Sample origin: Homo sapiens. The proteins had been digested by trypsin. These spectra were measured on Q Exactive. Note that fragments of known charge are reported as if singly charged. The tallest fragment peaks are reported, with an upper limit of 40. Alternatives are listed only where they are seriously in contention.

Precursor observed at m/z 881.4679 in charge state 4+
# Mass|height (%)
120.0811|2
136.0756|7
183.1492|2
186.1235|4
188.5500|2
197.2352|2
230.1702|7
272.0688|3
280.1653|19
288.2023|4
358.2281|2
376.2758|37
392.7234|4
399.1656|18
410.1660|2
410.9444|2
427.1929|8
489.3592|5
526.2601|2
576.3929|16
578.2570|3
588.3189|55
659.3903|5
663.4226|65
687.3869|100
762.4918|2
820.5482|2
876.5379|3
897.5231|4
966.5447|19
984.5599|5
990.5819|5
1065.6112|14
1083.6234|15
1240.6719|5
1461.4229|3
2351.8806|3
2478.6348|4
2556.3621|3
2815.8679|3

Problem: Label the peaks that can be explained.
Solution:
y1+ +K[TMT6plex]: 376.28
y2+ +L: 489.36
y3+ +S: 576.39
y4+ +S: 663.42
y5+ +V: 762.49
y6+ +N: 876.54
y7+ +N: 990.58
y9+ +SY: 1240.67
b1+ +[TMT6plex]-Q: 358.23
b3+ +TE: 588.32
b4+ +V: 687.39
b6+ +PL: 897.52
b7+ +S: 984.56
b8+ +V: 1083.62
b7-H2O+: 966.54
b8-H2O+: 1065.61
a4+: 659.39
internal PWD: 399.17
internal PSNQ: 427.19
internal PSNQV: 526.26
immonium Y: 136.08
cleaved tag: 230.17

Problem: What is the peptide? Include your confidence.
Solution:
1) [TMT6plex]-QTEVPLSVPWDPSNQVYLSYNNVSSLK[TMT6plex] [99%]

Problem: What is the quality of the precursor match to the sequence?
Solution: By calculation the m/z is 881.4685, which means an error of -0.7 ppm.

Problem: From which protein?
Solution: Acyl-coenzyme A thioesterase 11 (ACOT11, Q8WXI4), residues 370 to 396.